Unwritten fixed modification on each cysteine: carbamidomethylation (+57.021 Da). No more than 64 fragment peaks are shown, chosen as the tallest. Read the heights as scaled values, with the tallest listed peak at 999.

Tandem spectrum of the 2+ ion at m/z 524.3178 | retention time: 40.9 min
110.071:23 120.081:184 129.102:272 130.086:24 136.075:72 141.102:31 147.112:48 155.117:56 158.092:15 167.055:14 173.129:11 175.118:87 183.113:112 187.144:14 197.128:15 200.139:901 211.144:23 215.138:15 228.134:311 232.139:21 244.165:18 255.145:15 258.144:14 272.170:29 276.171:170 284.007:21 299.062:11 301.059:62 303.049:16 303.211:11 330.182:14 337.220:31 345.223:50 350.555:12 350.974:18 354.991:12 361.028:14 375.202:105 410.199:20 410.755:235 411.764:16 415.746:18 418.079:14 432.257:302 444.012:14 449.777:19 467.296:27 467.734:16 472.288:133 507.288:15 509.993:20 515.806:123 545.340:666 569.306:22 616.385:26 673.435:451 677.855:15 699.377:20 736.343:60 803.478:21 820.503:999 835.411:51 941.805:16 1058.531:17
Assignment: NIFKISLGR, firm
Molecular formula: C48H82N14O12
Calculated mass: 1046.6237 Da
Explained intensity: 76%
From protein: Arylamine N-acetyltransferase 2 (NAT2, P11245)
Residues: 269-277
Precursor neutral mass: 1046.621 Da
Order not shown by the fragments: none
Assignments: 820.503 -> y7; 200.139 -> a2; 545.340 -> y5; 673.435 -> y6; 228.134 -> b2; 432.257 -> y4; 410.755 -> y7^2; 120.081 -> imm(F); 276.171 -> FK internal; 515.806 -> precursor-NH3^2; 375.202 -> b3; 175.118 -> y1; 345.223 -> y3; 337.220 -> y6^2; 467.296 -> y8^2; 616.385 -> b5; 232.139 -> y2; 803.478 -> y7-NH3; 158.092 -> y1-NH3; 258.144 -> SLG internal

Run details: Organism of origin: Homo sapiens. For digestion, trypsin was used. Fragmentation technique: HCD.